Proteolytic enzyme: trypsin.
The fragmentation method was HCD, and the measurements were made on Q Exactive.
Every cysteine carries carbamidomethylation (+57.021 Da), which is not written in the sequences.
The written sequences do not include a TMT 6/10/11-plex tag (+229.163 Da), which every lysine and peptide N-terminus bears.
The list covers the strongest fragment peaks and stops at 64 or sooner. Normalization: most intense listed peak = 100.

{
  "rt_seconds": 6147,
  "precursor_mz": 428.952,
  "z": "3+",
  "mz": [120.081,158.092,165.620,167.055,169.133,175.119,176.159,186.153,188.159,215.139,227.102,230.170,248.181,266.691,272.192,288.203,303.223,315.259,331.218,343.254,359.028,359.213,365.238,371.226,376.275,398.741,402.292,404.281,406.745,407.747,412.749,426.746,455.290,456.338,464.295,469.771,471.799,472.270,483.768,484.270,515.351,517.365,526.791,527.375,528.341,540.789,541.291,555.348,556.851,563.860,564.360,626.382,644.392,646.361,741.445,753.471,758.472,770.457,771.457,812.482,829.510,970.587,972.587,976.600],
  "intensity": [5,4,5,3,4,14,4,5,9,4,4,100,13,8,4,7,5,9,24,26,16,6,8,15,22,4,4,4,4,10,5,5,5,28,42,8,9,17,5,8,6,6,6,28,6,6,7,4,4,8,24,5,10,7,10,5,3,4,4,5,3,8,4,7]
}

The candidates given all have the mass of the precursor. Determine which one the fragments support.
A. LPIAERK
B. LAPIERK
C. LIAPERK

Answer: C
Matching the b and y ions to the spectrum gives 7 for A, 7 for B and 10 for C.

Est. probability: 0.99
Peak labels:
* 230.170 = tag ion
* 266.691 = y2++
* 315.259 = a1
* 343.254 = b1
* 371.226 = y4-NH3++
* 376.275 = y1
* 406.745 = y5-NH3++
* 455.290 = b6++
* 456.338 = b2
* 471.799 = y6++
* 515.351 = y2-NH3
* 527.375 = b3
* 644.392 = y3-NH3
* 741.445 = y4-NH3
* 753.471 = b5
* 758.472 = y4
* 812.482 = y5-NH3
* 829.510 = y5